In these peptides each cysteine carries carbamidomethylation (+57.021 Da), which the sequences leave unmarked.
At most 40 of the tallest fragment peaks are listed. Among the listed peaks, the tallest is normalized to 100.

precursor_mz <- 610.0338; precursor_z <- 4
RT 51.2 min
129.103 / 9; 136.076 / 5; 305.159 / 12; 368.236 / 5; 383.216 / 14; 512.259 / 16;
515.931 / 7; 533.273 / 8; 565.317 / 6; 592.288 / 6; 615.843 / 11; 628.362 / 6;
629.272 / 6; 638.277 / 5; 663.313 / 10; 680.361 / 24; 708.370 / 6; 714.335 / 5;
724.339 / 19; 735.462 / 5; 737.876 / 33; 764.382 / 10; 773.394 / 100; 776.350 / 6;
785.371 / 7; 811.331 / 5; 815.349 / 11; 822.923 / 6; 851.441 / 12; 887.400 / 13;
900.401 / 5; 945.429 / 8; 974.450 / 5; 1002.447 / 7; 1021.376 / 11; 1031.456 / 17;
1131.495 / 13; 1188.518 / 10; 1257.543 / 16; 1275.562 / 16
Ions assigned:
ion	m/z
y3+	383.216
y4+	512.259
y5++	305.159
y6+	724.339
y7+	887.400
y9+	1031.456
y15++	815.349
y5-NH3+	592.288
b6-NH3+	663.313
int PGYSK	533.273
imm. Y	136.076
Proposed peptides:
1) KFPGYSKPEGEGEGSYDPEAHR [probable]
Elemental formula: C107H153N29O37
Monoisotopic mass: 2436.0982 Da
Precursor mass error: +3.2 ppm
Share of listed intensity explained: 26%
Bond coverage: 7 of 21
Organism: Toxoplasma gondii
Precursor neutral mass: 2436.106 Da

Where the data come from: Species in the dataset: Homo sapiens and Toxoplasma gondii RH. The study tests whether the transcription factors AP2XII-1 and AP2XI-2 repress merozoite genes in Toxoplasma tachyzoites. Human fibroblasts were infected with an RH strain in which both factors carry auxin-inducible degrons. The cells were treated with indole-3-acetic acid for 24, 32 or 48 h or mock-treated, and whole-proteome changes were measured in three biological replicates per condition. Experimental condition: strain: RH AP2XII-1 mAID / AP2XI-2 mAID; material: infected human foreskin fibroblast cells; genotype: AP2XII-1 and AP2XI-2 conditional double knockdown (auxin-inducible degron); treatment: indole-3-acetic acid (AP2 depletion); time: 48 h; medium: DMEM with 10% fetal bovine serum. The peptides come from proteins digested with trypsin. Instrument used: Q Exactive HF.